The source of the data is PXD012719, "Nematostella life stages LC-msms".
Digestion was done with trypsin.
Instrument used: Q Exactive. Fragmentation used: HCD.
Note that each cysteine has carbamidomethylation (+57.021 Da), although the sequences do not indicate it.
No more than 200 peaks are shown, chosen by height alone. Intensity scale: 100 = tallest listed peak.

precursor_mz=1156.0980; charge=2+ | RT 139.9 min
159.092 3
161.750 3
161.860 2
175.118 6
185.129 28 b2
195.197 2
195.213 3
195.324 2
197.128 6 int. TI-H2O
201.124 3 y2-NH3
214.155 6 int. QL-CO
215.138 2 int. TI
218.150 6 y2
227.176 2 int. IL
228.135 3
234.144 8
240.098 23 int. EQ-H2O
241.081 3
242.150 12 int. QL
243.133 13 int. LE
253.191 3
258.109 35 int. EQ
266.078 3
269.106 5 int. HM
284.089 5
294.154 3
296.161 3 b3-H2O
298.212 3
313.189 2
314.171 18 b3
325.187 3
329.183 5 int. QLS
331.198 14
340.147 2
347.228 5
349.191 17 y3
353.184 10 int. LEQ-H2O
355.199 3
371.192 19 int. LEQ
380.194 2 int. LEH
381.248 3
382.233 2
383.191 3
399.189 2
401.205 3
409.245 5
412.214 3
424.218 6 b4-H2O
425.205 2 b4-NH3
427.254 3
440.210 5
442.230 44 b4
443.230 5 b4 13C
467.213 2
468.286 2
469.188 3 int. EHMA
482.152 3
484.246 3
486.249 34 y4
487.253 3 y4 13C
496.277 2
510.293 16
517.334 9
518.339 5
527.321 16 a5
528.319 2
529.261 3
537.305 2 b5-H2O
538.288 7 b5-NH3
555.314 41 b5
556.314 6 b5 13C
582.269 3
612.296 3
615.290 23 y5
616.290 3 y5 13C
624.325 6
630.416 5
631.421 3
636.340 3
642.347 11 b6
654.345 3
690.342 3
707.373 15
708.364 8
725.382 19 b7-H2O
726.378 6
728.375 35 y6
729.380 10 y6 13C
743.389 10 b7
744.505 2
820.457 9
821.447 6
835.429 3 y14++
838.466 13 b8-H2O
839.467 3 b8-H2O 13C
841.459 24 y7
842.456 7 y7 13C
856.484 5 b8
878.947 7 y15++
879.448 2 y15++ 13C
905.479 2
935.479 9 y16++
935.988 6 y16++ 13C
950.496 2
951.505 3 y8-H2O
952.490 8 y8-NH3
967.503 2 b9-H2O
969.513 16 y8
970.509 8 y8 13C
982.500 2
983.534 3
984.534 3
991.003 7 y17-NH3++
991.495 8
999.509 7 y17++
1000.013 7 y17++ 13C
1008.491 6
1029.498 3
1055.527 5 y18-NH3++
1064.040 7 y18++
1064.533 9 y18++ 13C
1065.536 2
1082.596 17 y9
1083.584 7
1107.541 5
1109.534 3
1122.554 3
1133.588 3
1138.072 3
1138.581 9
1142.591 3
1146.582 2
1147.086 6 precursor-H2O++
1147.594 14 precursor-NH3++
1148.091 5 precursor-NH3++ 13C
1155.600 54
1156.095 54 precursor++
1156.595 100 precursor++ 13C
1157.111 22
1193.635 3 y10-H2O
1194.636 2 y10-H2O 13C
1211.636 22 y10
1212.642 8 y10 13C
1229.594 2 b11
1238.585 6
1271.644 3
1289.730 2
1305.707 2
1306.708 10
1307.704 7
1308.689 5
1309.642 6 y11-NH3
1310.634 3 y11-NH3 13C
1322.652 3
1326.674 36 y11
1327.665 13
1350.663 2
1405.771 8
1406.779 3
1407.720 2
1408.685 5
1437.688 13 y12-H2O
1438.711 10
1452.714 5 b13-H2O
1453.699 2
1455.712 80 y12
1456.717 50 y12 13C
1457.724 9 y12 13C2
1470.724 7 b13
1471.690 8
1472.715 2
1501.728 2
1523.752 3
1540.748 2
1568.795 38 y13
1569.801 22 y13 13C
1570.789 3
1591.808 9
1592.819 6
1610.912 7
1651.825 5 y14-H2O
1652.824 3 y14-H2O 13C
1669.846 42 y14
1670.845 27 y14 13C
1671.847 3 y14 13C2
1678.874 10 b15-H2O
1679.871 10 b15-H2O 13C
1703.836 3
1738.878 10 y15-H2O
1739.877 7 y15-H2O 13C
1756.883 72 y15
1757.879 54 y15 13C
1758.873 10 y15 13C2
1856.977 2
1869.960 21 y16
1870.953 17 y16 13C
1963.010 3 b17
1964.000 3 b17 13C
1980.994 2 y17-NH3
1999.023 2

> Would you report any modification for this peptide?
No modification to report.

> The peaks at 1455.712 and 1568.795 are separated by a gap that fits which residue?
gap=113.083; residue=leucine or isoleucine (L/I); residue mass=113.084

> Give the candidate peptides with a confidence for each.
ALEQLSTIEDELQILEHMAK - very strong

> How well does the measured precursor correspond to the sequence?
With a calculated m/z of 1156.0961, the error comes to +1.6 ppm.

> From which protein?
Immunoglobulin-binding protein 1 (NEMVEDRAFT_v1g238312, A7RHJ2), residues 199 to 218.

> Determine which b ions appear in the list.
b2, b3, b4, b5, b6, b7, b8, b11, b13 and b17.

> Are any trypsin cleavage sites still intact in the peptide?
Missed cleavages: none.